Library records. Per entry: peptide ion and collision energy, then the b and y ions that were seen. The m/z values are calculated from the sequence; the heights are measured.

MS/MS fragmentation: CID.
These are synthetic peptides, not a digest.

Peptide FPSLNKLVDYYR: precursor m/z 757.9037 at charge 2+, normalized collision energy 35
'245.128','3' (b2)
'332.160','4' (b3)
'338.182','8' (y2)
'344.195','1' (b6²⁺)
'445.245','3' (b4)
'450.271','1' (b8²⁺)
'478.764','4' (y7²⁺)
'501.246','100' (y3)
'535.785','4' (y8²⁺)
'559.287','9' (b5)
'589.316','1' (b10²⁺)
'592.327','10' (y9²⁺)
'616.273','26' (y4)
'635.843','39' (y10²⁺)
'684.370','70' (y11²⁺)
'687.382','19' (b6)
'715.341','47' (y5)
'800.466','8' (b7)
'828.425','57' (y6)
'899.535','14' (b8)
'956.520','29' (y7)
'1014.562','71' (b9)
'1070.563','39' (y8)
'1177.625','8' (b10)
'1183.647','19' (y9)
'1270.679','24' (y10)
'1340.688','8' (b11)
'1367.732','2' (y11)

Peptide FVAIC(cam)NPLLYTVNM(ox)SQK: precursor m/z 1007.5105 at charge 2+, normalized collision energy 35
'275.171','1' (y2)
'318.181','6' (b3)
'362.203','5' (y3)
'431.265','5' (b4)
'509.239','5' (y4)
'550.276','1' (y9²⁺)
'591.296','5' (b5)
'623.282','42' (y5)
'655.345','1' (y11²⁺)
'705.339','11' (b6)
'712.366','3' (y12²⁺)
'722.350','16' (y6)
'792.381','3' (y13²⁺)
'802.392','2' (b7)
'823.398','81' (y7)
'848.923','23' (y14²⁺)
'884.442','29' (y15²⁺)
'915.476','19' (b8)
'933.976','1' (y16²⁺)
'986.461','100' (y8)
'1028.560','25' (b9)
'1099.545','34' (y9)
'1191.623','28' (b10)
'1212.629','6' (y10)
'1292.671','9' (b11)
'1309.682','72' (y11)
'1391.739','7' (b12)
'1423.725','28' (y12)
'1505.782','2' (b13)
'1583.756','30' (y13)
'1652.818','3' (b14)
'1696.840','2' (y14)
'1739.849','1' (b15)
'1767.877','2' (y15)
'1867.908','2' (b16)

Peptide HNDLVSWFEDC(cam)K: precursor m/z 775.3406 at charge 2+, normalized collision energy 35
'252.109','13' (b2)
'307.143','41' (y2)
'367.136','15' (b3)
'422.170','12' (y3)
'480.220','18' (b4)
'486.200','1' (y7²⁺)
'500.238','1' (b8²⁺)
'551.213','21' (y4)
'579.289','41' (b5)
'592.276','1' (y9²⁺)
'622.273','1' (b10²⁺)
'666.321','10' (b6)
'698.281','37' (y5)
'702.288','1' (b11²⁺)
'706.811','1' (y11²⁺)
'852.400','17' (b7)
'884.361','23' (y6)
'971.393','100' (y7)
'999.468','14' (b8)
'1070.461','36' (y8)
'1128.511','15' (b9)
'1183.545','24' (y9)
'1243.538','54' (b10)
'1298.572','43' (y10)
'1403.568','5' (b11)
'1412.615','33' (y11)

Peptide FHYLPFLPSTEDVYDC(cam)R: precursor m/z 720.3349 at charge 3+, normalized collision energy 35
'281.145','1' (b4²⁺)
'285.135','1' (b2)
'329.671','1' (b5²⁺)
'335.150','7' (y2)
'356.658','1' (y5²⁺)
'403.205','1' (b6²⁺)
'414.171','1' (y6²⁺)
'448.198','2' (b3)
'450.177','11' (y3)
'459.747','15' (b7²⁺)
'478.693','1' (y7²⁺)
'508.274','5' (b8²⁺)
'529.216','3' (y8²⁺)
'551.790','3' (b9²⁺)
'561.282','5' (b4)
'602.313','2' (b10²⁺)
'613.240','36' (y4)
'621.259','100' (y10²⁺)
'658.335','14' (b5)
'666.835','12' (b11²⁺)
'677.801','7' (y11²⁺)
'712.308','9' (y5)
'724.348','1' (b12²⁺)
'751.335','1' (y12²⁺)
'773.882','49' (b13²⁺)
'799.861','7' (y13²⁺)
'805.403','9' (b6)
'827.335','15' (y6)
'855.414','23' (b14²⁺)
'856.403','5' (y14²⁺)
'912.928','8' (b15²⁺)
'918.487','57' (b7)
'937.935','1' (y15²⁺)
'956.378','7' (y7)
'992.943','4' (b16²⁺)
'1006.465','1' (y16²⁺)
'1015.540','1' (b8)
'1057.426','3' (y8)
'1102.572','2' (b9)
'1144.458','2' (y9)
'1203.620','1' (b10)
'1241.510','8' (y10)
'1332.662','1' (b11)
'1447.689','1' (b12)
'1546.758','1' (b13)

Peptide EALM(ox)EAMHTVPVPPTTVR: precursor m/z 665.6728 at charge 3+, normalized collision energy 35
'188.121','1' (y3²⁺)
'201.087','2' (b2)
'238.645','1' (y4²⁺)
'274.187','1' (y2)
'287.171','2' (y5²⁺)
'314.171','1' (b3)
'335.698','54' (y6²⁺)
'375.235','1' (y3)
'385.232','1' (y7²⁺)
'433.758','52' (y8²⁺)
'461.206','8' (b4)
'476.283','3' (y4)
'483.293','3' (y9²⁺)
'515.720','14' (b9²⁺)
'565.254','40' (b10²⁺)
'573.336','9' (y5)
'590.249','7' (b5)
'602.346','5' (y11²⁺)
'613.781','7' (b11²⁺)
'670.388','13' (y6)
'703.385','1' (y13²⁺)
'711.841','1' (b13²⁺)
'760.368','1' (b14²⁺)
'767.906','15' (y14²⁺)
'769.457','4' (y7)
'792.327','3' (b7)
'810.892','1' (b15²⁺)
'841.424','4' (y15²⁺)
'861.415','3' (b16²⁺)
'866.509','100' (y8)
'910.950','1' (b17²⁺)
'929.386','4' (b8)
'933.484','1' (y17²⁺)
'965.578','1' (y9)
'1030.433','2' (b9)
'1129.502','28' (b10)
'1203.684','1' (y11)
'1325.623','3' (b12)
'1334.725','1' (y12)

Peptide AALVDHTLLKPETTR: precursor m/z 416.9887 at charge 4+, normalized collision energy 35
'143.081','3' (b2)
'175.119','1' (y1)
'256.166','1' (b3)
'302.158','1' (y5²⁺)
'304.164','1' (b6²⁺)
'319.862','1' (y8³⁺)
'353.545','1' (y9³⁺)
'354.687','1' (b7²⁺)
'354.882','1' (b10³⁺)
'355.234','1' (b4)
'366.206','1' (y6²⁺)
'377.214','2' (y3)
'387.233','1' (b11³⁺)
'399.231','1' (y10³⁺)
'422.748','1' (y7²⁺)
'430.247','1' (b12³⁺)
'437.574','5' (y11³⁺)
'470.261','1' (b5)
'470.596','21' (y12³⁺)
'479.290','1' (y8²⁺)
'506.257','1' (y4)
'508.291','100' (y13³⁺)
'529.814','1' (y9²⁺)
'531.970','10' (y14³⁺)
'580.345','1' (b11²⁺)
'598.343','1' (y10²⁺)
'603.310','1' (y5)
'607.320','1' (b6)
'644.867','1' (b12²⁺)
'655.857','1' (y11²⁺)
'705.391','1' (y12²⁺)
'708.367','1' (b7)
'731.405','1' (y6)
'821.452','1' (b8)
'844.489','1' (y7)
'934.536','1' (b9)

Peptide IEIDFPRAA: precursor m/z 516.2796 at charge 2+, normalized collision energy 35
'161.092','1' (y2)
'243.134','66' (b2)
'281.161','1' (y5²⁺)
'317.193','3' (y3)
'356.218','14' (b3)
'395.216','10' (y7²⁺)
'414.246','36' (y4)
'436.237','2' (b7²⁺)
'459.738','4' (y8²⁺)
'471.245','22' (b4)
'471.756','22' (b8²⁺)
'561.314','22' (y5)
'618.313','13' (b5)
'676.341','41' (y6)
'715.366','2' (b6)
'789.425','100' (y7)
'871.467','1' (b7)
'918.468','3' (y8)
'942.504','1' (b8)

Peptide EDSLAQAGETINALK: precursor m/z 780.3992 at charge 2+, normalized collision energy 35
'245.077','1' (b2)
'260.197','3' (y2)
'331.234','5' (y3)
'332.109','3' (b3)
'445.193','25' (b4)
'445.277','25' (y4)
'516.230','12' (b5)
'522.788','1' (y10²⁺)
'558.306','12' (y11²⁺)
'558.361','12' (y5)
'614.848','2' (y12²⁺)
'644.289','15' (b6)
'658.364','8' (y13²⁺)
'659.409','27' (y6)
'715.326','28' (b7)
'772.347','3' (b8)
'788.451','11' (y7)
'845.473','100' (y8)
'901.390','8' (b9)
'916.510','79' (y9)
'1002.437','4' (b10)
'1044.568','57' (y10)
'1115.521','44' (b11)
'1115.605','44' (y11)
'1228.690','4' (y12)
'1229.564','5' (b12)
'1300.602','5' (b13)
'1315.722','1' (y13)
'1413.686','9' (b14)

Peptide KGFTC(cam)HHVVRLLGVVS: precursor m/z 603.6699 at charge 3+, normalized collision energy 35
'186.124','1' (b2)
'205.118','3' (y2)
'304.187','1' (y3)
'333.192','1' (b3)
'361.208','1' (y4)
'366.168','1' (b6²⁺)
'372.242','1' (y7²⁺)
'434.240','5' (b4)
'434.698','5' (b7²⁺)
'471.311','2' (y9²⁺)
'474.292','2' (y5)
'484.232','11' (b8²⁺)
'533.766','5' (b9²⁺)
'539.840','8' (y10²⁺)
'587.376','4' (y6)
'668.359','2' (b11²⁺)
'688.385','2' (y12²⁺)
'724.901','10' (b12²⁺)
'731.329','5' (b6)
'738.909','4' (y13²⁺)
'743.477','2' (y7)
'753.412','15' (b13²⁺)
'802.946','100' (b14²⁺)
'812.443','3' (y14²⁺)
'840.954','23' (y15²⁺)
'842.546','21' (y8)
'852.480','48' (b15²⁺)
'868.388','1' (b7)
'941.614','3' (y9)
'967.457','1' (b8)
'1066.525','1' (b9)
'1078.673','1' (y10)
'1215.732','1' (y11)
'1222.626','1' (b10)

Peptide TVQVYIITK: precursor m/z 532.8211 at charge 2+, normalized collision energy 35
'201.123','23' (b2)
'248.160','5' (y2)
'319.200','1' (y5²⁺)
'329.182','14' (b3)
'361.245','11' (y3)
'428.250','11' (b4)
'432.763','76' (y7²⁺)
'474.329','7' (y4)
'482.297','2' (y8²⁺)
'591.314','4' (b5)
'637.392','23' (y5)
'704.398','4' (b6)
'736.460','29' (y6)
'817.482','3' (b7)
'864.519','100' (y7)
'918.529','2' (b8)
'963.587','1' (y8)

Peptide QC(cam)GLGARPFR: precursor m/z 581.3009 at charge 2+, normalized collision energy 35
'175.119','32' (y1)
'289.096','7' (b2)
'322.187','5' (y2)
'346.118','11' (b3)
'352.204','7' (y6²⁺)
'372.185','7' (b7²⁺)
'408.746','9' (y7²⁺)
'419.240','100' (y3)
'437.256','41' (y8²⁺)
'459.202','44' (b4)
'494.245','40' (b9²⁺)
'516.224','42' (b5)
'517.272','58' (y9²⁺)
'575.341','25' (y4)
'587.261','5' (b6)
'646.378','15' (y5)
'703.400','29' (y6)
'743.362','52' (b7)
'816.484','12' (y7)
'840.414','5' (b8)
'873.505','18' (y8)
'987.483','57' (b9)
'1033.536','27' (y9)

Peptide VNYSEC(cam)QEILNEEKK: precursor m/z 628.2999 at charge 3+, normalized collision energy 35
'214.119','8' (b2)
'267.150','1' (y4²⁺)
'275.208','1' (y2)
'324.172','1' (y5²⁺)
'377.182','3' (b3)
'404.250','1' (y3)
'437.256','1' (y7²⁺)
'464.214','1' (b4)
'501.777','1' (y8²⁺)
'565.806','1' (y9²⁺)
'593.257','1' (b5)
'645.822','7' (y10²⁺)
'647.336','1' (y5)
'710.343','14' (y11²⁺)
'753.859','42' (y12²⁺)
'760.420','1' (y6)
'835.391','100' (y13²⁺)
'868.893','1' (b14²⁺)
'873.504','1' (y7)
'881.346','1' (b7)
'892.412','24' (y14²⁺)
'1002.547','1' (y8)
'1010.388','1' (b8)
'1123.472','1' (b9)
'1236.557','1' (b10)
'1350.599','1' (b11)
'1608.685','1' (b13)

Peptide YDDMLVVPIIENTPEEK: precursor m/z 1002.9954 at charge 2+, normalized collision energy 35
'279.098','1' (b2)
'394.124','3' (b3)
'405.198','1' (y3)
'480.238','1' (y8²⁺)
'502.251','5' (y4)
'525.165','1' (b4)
'536.780','1' (y9²⁺)
'585.306','1' (y10²⁺)
'603.298','1' (y5)
'634.840','1' (y11²⁺)
'638.249','6' (b5)
'684.374','1' (y12²⁺)
'717.341','3' (y6)
'737.317','25' (b6)
'836.386','32' (b7)
'846.384','6' (y7)
'921.464','1' (y16²⁺)
'933.439','1' (b8)
'959.468','5' (y8)
'1046.523','2' (b9)
'1072.552','1' (y9)
'1159.607','2' (b10)
'1169.605','100' (y10)
'1268.673','35' (y11)
'1288.649','1' (b11)
'1367.742','10' (y12)
'1402.692','1' (b12)
'1480.826','2' (y13)
'1503.740','1' (b13)
'1600.793','1' (b14)
'1611.866','1' (y14)
'1726.893','1' (y15)
'1729.835','1' (b15)
'1841.920','1' (y16)
'1858.878','1' (b16)

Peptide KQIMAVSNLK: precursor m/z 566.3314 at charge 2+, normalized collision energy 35
'257.161','12' (b2)
'260.197','7' (y2)
'280.674','1' (y5²⁺)
'316.192','3' (y6²⁺)
'336.199','2' (b6²⁺)
'370.245','13' (b3)
'374.240','7' (y3)
'379.715','3' (b7²⁺)
'436.737','4' (b8²⁺)
'438.255','7' (y8²⁺)
'461.272','43' (y4)
'493.279','62' (b9²⁺)
'501.285','29' (b4)
'502.284','28' (y9²⁺)
'560.340','25' (y5)
'572.323','4' (b5)
'631.377','38' (y6)
'671.391','23' (b6)
'758.423','6' (b7)
'762.418','69' (y7)
'872.466','12' (b8)
'875.502','94' (y8)
'985.550','26' (b9)
'1003.560','100' (y9)